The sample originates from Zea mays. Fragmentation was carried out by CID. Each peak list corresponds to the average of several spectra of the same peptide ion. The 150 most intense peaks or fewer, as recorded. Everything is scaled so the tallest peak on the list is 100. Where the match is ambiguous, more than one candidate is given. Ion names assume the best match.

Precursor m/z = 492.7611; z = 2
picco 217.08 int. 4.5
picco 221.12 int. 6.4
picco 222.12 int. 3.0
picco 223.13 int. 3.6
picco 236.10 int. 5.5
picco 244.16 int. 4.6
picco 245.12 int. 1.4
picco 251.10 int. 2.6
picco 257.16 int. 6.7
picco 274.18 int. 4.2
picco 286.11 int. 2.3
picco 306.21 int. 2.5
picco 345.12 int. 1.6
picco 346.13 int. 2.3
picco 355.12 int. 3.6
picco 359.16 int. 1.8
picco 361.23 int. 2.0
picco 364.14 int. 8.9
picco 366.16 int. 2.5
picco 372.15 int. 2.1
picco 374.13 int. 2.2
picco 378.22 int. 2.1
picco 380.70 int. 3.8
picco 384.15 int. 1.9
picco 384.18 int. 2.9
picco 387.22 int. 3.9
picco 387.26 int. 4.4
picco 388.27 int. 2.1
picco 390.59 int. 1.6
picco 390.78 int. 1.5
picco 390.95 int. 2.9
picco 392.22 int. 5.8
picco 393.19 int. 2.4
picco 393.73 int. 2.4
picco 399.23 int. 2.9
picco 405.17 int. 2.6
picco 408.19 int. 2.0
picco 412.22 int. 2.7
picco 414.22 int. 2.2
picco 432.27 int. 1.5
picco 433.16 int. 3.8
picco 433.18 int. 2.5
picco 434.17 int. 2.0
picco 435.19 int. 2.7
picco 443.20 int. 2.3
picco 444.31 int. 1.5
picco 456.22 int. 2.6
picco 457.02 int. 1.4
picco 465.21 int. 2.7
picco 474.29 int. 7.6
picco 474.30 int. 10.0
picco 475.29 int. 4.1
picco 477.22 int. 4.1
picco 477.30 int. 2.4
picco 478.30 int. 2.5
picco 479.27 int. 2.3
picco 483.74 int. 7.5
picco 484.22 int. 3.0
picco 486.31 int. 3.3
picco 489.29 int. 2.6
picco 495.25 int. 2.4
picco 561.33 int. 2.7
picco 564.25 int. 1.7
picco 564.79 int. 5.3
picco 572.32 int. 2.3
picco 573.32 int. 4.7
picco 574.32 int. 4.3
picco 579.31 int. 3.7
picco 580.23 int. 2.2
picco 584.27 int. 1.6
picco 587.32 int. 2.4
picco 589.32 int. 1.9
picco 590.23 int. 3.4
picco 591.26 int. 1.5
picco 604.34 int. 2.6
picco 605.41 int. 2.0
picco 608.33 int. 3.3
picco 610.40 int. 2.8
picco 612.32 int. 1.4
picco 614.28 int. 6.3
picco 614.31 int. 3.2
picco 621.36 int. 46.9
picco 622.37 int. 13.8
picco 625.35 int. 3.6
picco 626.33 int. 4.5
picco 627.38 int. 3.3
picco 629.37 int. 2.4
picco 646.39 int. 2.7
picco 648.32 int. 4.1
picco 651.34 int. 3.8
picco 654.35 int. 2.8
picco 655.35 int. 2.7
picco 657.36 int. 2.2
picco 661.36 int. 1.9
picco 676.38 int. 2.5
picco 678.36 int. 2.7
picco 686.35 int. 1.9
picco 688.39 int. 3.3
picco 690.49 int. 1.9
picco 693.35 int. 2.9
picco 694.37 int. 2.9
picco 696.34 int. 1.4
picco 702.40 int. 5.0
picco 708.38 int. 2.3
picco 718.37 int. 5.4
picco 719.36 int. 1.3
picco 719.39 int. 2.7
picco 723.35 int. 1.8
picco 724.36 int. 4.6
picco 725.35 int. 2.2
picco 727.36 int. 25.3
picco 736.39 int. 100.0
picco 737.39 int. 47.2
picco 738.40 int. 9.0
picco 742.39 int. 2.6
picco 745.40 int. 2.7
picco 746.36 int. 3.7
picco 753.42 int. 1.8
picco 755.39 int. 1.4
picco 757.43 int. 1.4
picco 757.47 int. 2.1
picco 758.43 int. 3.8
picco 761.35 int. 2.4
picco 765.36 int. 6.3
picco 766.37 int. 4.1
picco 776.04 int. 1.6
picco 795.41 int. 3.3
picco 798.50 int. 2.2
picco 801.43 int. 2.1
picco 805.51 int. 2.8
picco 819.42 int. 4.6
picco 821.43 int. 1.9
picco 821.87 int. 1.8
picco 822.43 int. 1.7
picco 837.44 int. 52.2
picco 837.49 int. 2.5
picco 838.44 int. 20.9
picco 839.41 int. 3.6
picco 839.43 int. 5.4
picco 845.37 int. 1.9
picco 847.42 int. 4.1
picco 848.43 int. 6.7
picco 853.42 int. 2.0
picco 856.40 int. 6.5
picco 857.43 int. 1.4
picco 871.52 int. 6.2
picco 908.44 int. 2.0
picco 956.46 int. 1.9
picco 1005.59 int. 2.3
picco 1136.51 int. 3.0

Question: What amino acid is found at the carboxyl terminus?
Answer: Arginine, R.

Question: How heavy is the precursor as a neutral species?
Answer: That works out to 983.508 Da: (m/z − 1.00728) × 2.

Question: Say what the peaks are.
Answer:
217.08: int TD
221.12: a2
257.16: y2-NH3
274.18: y2
346.13: b3-H2O
364.14: b3
387.26: y3
388.27: y3 13C
474.30: y4
475.29: y4 13C
483.74: prec-H2O²⁺
580.23: b5-H2O
604.34: y5-NH3
621.36: y5
622.37: y5 13C
718.37: y6-H2O
719.36: y6-NH3
736.39: y6
737.39: y6 13C
738.40: y6 13C2
819.42: y7-H2O
837.44: y7
838.44: y7 13C

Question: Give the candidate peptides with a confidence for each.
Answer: FTDFSIVR (high, 99%)